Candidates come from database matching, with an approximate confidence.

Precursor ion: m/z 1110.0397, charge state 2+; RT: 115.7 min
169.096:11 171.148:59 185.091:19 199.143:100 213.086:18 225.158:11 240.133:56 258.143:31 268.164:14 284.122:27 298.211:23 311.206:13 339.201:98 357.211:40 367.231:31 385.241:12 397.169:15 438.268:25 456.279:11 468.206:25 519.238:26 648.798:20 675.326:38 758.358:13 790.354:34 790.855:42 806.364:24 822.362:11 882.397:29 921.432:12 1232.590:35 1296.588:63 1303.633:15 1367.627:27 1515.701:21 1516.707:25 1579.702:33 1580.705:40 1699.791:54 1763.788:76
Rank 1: VVVSAPSPDAPMFVM(ox)GVNEEK - highly likely; else VVVSAPSPDAPM(ox)FVMGVNEEK - less likely
Modifications: oxidation on M15; Precursor error: -0.1 ppm; Protein's organism: Sparus aurata; Precursor neutral mass: 2218.065 Da; Stretches of unproven order: P6-S7, P8-D9, P11-F13, G16-V17, N18-K21
Annotation (top candidate): 199.143 -> b(2), 1763.788 -> y(16), 1296.588 -> y(11), 171.148 -> a(2), 1699.791 -> y(16)-CH4SO, 790.855 -> y(14)++ isotope, 1580.705 -> y(14) isotope, 357.211 -> int(VVSA), 675.326 -> y(6), 1232.590 -> y(11)-CH4SO, 790.354 -> y(14)++, 1579.702 -> y(14), 258.143 -> y(2)-H2O, 367.231 -> b(4)-H2O, 882.397 -> y(16)++, 284.122 -> int(PDA), 1367.627 -> y(12), 519.238 -> y(4), 1516.707 -> y(14)-CH4SO isotope, 438.268 -> b(5)-H2O, 468.206 -> int(PSPDA), 298.211 -> b(3), 1515.701 -> y(14)-CH4SO, 648.798 -> y(11)++, 185.091 -> int(PS), 213.086 -> int(PD), 1303.633 -> y(12)-CH4SO, 397.169 -> int(PSPD), 758.358 -> y(7)-CH4SO, 921.432 -> y(8), 385.241 -> b(4), 822.362 -> y(7), 169.096 -> int(AP), 456.279 -> b(5)

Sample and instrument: Species: Sparus aurata. Recorded for this sample: material: skin mucus; treatment: hypoxia. Proteins were proteolysed with trypsin. Mass spectrometer used: Q Exactive.